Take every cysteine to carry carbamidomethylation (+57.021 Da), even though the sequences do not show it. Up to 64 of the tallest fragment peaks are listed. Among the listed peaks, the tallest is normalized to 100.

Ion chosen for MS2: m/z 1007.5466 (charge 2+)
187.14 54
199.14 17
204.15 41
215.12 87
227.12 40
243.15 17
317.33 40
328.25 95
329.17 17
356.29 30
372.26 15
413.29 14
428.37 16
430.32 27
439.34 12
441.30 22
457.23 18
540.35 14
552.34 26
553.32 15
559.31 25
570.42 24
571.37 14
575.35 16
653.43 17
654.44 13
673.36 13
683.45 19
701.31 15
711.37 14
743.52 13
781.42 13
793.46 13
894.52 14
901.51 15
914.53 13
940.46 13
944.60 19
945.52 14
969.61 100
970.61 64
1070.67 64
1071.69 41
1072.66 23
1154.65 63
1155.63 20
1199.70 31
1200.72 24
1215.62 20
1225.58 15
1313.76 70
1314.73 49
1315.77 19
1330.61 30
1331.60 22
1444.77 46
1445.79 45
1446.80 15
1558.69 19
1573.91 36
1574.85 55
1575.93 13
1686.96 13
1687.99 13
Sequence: TILLEMNETPEALEILGK (confidence 99%)
Mods: none | Calculated monoisotopic mass: 2013.0704 Da | Intensity explained: 63% | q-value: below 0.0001 | Organism: Nitrosopumilus maritimus | Measured neutral mass: 2013.079 Da
Interpreted peaks: 187.14 a2, 204.15 y2, 215.12 b2, 317.33 y3, 328.25 b3, 413.29 y4-17 or a4, 430.32 y4, 441.30 b4, 552.34 b5-18, 559.31 y5, 570.42 b5, 673.36 a6, 683.45 b6-18, 701.31 b6, 743.52 y7, 944.60 b8, 945.52 b8 isotope, 969.61 y9, 970.61 y9 isotope, 1070.67 y10, 1071.69 y10 isotope, 1199.70 y11, 1200.72 y11 isotope, 1313.76 y12, 1314.73 y12 isotope, 1444.77 y13, 1445.79 y13 isotope, 1573.91 y14, 1686.96 y15, 1687.99 y15 isotope

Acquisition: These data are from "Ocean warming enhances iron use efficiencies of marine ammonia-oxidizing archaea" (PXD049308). Sample: Nitrosopumilus maritimus SCM1. Sample details: strain: SCM1; material: whole cells; medium: trace metal clean medium with 1 mM ammonia. The digestion used trypsin. MS instrument: Orbitrap Fusion. Fragment m/z values are accurate only to about 0.5.